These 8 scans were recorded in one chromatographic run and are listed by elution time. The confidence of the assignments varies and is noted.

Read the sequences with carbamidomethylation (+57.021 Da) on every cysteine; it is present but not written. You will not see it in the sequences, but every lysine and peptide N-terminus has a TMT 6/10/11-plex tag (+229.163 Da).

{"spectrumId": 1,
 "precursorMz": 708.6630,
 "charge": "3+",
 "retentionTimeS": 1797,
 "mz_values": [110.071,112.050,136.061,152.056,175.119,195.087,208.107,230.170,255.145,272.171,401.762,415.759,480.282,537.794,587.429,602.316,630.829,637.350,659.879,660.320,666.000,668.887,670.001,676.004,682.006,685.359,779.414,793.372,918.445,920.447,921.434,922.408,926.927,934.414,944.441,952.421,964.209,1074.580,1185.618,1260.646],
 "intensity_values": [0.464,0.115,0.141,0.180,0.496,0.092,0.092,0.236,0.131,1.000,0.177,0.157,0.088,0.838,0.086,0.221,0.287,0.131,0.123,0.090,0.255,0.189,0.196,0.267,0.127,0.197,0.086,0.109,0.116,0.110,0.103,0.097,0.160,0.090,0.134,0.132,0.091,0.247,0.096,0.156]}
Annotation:
175.119: y1
272.171: y2
587.429: b1
415.759: b3^2
480.282: b4^2
1074.580: b5
537.794: b5^2
602.316: b6^2
1260.646: b7
630.829: b7^2
255.145: y2-17
952.421: y9-98
1185.618: b6-18
676.004: precursor-98^3
195.087: int. GH
110.071: immonium H
230.170: tag ion
Proposed peptides:
1) KNEEDEGHSNSS[Phospho]PR (confidence 0.80)
2) KNEEDEGHS[Phospho]NSSPR (confidence 0.10)
3) KNEEDEGHSNS[Phospho]SPR (confidence 0.05)
Too few site-determining ions to place the modification firmly.

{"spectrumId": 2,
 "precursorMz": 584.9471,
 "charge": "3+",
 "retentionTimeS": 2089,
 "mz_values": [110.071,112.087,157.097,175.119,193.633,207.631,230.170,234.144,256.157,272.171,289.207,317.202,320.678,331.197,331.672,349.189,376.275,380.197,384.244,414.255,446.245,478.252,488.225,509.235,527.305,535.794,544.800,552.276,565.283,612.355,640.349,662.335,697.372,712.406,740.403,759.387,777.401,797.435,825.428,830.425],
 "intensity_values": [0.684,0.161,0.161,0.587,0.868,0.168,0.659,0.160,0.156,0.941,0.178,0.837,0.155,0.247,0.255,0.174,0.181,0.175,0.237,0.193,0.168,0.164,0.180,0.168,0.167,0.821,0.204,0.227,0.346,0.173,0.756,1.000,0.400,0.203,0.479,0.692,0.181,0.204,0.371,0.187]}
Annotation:
175.119: y1
272.171: y2
317.202: b1
414.255: b2
640.349: b4
697.372: b5
825.428: b6
478.252: y4-98
565.283: y5-98
662.335: y6-98
331.672: y6-98^2
759.387: y7-98
380.197: y7-98^2
830.425: y8-98
289.207: a1
612.355: a4
797.435: a6
509.235: int. PPEGQ
110.071: immonium H
112.087: immonium R-17
230.170: tag ion
Proposed peptides:
1) SPPEGQAPPSHS[Phospho]PR (confidence 0.98)

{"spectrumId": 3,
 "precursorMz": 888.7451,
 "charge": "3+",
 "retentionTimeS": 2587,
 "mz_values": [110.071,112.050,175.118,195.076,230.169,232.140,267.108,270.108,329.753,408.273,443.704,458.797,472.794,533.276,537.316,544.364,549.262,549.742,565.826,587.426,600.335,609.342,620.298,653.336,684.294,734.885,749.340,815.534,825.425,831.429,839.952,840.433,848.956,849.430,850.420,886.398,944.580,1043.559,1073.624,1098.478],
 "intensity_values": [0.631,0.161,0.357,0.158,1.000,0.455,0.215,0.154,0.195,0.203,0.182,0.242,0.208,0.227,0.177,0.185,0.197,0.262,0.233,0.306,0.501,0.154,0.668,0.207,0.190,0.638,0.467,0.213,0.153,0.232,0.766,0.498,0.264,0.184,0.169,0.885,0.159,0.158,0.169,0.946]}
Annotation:
175.118: y1
232.140: y2
587.426: b1
815.534: b3
408.273: b3^2
944.580: b4
472.794: b4^2
1073.624: b5
537.316: b5^2
565.826: b6^2
600.335: b7-98^2
734.885: b10-98^2
270.108: int. PGD
110.071: immonium H
230.169: tag ion
Proposed peptides:
1) KVEEEGS[Phospho]PGDPDHEASTQGR picked at isotope +1 (confidence 0.85)
2) something else (confidence 0.15)

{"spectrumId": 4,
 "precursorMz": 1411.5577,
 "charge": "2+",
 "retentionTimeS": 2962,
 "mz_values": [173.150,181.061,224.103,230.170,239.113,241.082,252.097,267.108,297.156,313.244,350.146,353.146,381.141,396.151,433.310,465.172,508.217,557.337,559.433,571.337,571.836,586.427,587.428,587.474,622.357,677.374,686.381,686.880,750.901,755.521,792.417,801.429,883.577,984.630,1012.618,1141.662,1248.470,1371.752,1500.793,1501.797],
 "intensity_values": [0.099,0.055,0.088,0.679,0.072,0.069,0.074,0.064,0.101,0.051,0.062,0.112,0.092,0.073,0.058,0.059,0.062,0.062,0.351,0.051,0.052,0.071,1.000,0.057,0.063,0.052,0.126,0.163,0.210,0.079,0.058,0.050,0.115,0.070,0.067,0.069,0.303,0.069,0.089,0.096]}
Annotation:
587.428: b1
755.521: b3
883.577: b4
1012.618: b5
1141.662: b6
1371.752: b8
1500.793: b9
750.901: b9^2
792.417: b10-98^2
559.433: a1
984.630: a5
297.156: int. PAQ
230.170: tag ion
1501.797: b9+i
Proposed peptides:
1) KPAQEETEET[Phospho]SS[Phospho]QES[Phospho]AEED (confidence 0.25)
2) KPAQEETEETS[Phospho]S[Phospho]QES[Phospho]AEED (confidence 0.25)
3) KPAQEETEET[Phospho]S[Phospho]SQES[Phospho]AEED (confidence 0.20)
4) KPAQEETEET[Phospho]S[Phospho]S[Phospho]QESAEED (confidence 0.10)
5) something else (confidence 0.20)
Too few site-determining ions to place the modification firmly.

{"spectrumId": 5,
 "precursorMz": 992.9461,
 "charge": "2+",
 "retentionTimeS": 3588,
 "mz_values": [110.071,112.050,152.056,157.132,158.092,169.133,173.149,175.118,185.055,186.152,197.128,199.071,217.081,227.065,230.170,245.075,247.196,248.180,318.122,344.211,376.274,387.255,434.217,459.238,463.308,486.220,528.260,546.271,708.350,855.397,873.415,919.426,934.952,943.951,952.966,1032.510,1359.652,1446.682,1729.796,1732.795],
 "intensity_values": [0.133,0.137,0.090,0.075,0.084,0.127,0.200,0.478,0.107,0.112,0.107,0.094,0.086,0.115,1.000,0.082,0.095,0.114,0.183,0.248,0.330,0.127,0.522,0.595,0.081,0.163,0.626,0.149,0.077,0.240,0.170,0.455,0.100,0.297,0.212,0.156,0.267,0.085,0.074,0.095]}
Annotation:
175.118: y1
434.217: y3
919.426: y8
1032.510: y9
344.211: b1
459.238: b2
546.271: b3
158.092: y1-17
318.122: y2-17
528.260: b3-18
855.397: b6-98
943.951: precursor-98^2
169.133: int. PV-28
197.128: int. PV
486.220: int. PVSSD
230.170: tag ion
Proposed peptides:
1) NDSPT[Phospho]Q[Deamidated]IPVSSDVCR (confidence 0.65)
2) NDSPT[Phospho]QIPVSSDVCR picked at isotope +1 (confidence 0.25)
3) something else (confidence 0.10)
The 1 Da shift has two readings: isotope or deamidation.

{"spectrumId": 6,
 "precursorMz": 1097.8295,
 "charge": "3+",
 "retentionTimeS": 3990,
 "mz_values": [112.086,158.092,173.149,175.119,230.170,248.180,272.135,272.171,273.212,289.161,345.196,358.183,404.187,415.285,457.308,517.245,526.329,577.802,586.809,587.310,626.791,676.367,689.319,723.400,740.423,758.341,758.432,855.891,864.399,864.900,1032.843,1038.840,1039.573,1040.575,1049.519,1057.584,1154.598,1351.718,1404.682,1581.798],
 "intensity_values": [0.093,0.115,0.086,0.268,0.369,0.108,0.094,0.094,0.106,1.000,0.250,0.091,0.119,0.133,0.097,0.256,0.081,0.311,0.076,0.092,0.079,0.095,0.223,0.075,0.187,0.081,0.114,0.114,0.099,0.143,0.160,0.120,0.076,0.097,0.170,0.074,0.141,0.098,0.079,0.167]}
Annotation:
175.119: y1
289.161: y3
404.187: y4
689.319: y7
457.308: b2
758.432: b5
1057.584: b8
586.809: b9^2
158.092: y1-17
272.135: y3-17
758.341: y8-18
526.329: b3-18
740.423: b5-18
1039.573: b8-18
1154.598: b9-18
577.802: b9-18^2
273.212: a1
112.086: immonium R-17
230.170: tag ion
587.310: b9^2+i
1040.575: b8-18+i
Proposed peptides:
1) ARSVDALDDLTPPS[Phospho]T[Phospho]AESGSRSPTSN[Deamidated]GGR (confidence 0.65)
2) ARS[Phospho]VDALDDLTPPSTAESGSRS[Phospho]PTSNGGR picked at isotope +1 (confidence 0.05)
3) something else (confidence 0.30)

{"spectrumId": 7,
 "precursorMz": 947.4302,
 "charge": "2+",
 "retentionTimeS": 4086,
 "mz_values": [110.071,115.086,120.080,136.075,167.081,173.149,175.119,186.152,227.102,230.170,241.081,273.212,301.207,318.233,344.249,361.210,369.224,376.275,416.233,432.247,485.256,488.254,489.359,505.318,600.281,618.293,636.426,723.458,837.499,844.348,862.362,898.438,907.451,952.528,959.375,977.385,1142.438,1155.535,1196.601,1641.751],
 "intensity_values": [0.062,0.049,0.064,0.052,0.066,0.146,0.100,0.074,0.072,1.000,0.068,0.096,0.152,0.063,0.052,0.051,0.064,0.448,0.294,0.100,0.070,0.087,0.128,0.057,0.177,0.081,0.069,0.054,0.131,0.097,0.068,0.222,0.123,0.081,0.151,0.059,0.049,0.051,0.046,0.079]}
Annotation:
376.275: y1
489.359: y2
636.426: y3
723.458: y4
837.499: y5
952.528: y6
1196.601: y8
301.207: b1
416.233: b2
485.256: b3-98
600.281: b4-98
844.348: b6-98
959.375: b7-98
273.212: a1
898.438: precursor-98^2
120.080: immonium F
230.170: tag ion
Proposed peptides:
1) ADS[Phospho]DEDDNSFLK (confidence 0.99)

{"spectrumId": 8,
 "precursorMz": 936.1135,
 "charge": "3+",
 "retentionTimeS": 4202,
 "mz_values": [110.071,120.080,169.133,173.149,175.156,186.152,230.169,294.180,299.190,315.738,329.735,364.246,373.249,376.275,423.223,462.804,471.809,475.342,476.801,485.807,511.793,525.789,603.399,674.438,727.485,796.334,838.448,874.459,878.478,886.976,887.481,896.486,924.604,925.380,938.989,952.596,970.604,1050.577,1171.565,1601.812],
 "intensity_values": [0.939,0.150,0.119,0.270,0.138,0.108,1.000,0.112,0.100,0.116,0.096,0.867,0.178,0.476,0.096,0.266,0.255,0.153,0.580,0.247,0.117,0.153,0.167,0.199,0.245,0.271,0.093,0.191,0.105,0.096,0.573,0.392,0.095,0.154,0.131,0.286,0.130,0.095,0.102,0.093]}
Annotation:
329.735: b2^2
1050.577: b5
525.789: b5^2
1601.812: b10
727.485: b3-98
364.246: b3-98^2
952.596: b5-98
476.801: b5-98^2
874.459: b12-98^2
938.989: b13-98^2
294.180: int. PPV
423.223: int. PPVE
110.071: immonium H
120.080: immonium F
230.169: tag ion
Proposed peptides:
1) AKS[Phospho]PQPPVEEEDEHFDDTVV (confidence 0.60)
2) something else (confidence 0.40)

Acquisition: Species sampled: Homo sapiens. Experimental condition: strain: HuCCT1; material: biliary tract cancer cells; extract: IMAC phosphopeptide enrichment. Digestion was done with trypsin. The mass spectrometer used for acquisition was Q Exactive.